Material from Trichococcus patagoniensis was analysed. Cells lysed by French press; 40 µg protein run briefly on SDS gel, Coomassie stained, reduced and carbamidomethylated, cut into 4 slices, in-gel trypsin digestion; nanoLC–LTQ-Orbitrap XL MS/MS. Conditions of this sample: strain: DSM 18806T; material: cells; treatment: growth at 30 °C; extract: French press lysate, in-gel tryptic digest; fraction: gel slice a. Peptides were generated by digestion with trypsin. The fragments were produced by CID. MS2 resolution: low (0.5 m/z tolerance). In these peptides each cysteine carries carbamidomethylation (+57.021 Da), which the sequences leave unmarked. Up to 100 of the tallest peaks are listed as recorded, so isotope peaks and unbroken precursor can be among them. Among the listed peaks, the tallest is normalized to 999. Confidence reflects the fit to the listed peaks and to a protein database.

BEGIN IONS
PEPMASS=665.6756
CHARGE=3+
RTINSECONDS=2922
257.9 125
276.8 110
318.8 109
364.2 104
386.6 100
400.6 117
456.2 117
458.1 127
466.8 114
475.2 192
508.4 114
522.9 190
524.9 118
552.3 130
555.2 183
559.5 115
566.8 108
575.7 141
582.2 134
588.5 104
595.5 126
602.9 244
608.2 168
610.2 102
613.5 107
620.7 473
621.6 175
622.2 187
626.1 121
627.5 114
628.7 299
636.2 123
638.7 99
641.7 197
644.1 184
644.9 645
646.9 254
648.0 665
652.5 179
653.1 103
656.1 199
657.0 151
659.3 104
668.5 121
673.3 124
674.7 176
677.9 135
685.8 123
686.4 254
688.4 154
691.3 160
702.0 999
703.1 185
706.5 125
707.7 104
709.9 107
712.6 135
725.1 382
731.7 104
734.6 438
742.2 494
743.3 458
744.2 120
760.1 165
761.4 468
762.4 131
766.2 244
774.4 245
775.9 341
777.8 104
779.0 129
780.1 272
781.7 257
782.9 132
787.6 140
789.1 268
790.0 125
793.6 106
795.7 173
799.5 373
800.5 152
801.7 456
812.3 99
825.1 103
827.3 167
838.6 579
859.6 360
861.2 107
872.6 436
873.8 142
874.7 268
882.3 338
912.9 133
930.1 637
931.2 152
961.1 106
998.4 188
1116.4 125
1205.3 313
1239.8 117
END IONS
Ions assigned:
475.2,y5
648.0,y12++
653.1,b12++
691.3,y7
882.3,b17++
Shortlist:
* TQGITSIIFDEVDTGVSGR - 0.90
Source protein: DNA repair protein RecN (C8U37_10989, A0A2T5IKI4)
Protein positions: 455-473
Protein's organism: Trichococcus patagoniensis
Precursor neutral mass: 1994.005 Da
Stretches of unproven order: T1-I7, I8-V12, D13-T14, G15-S17, G18-R19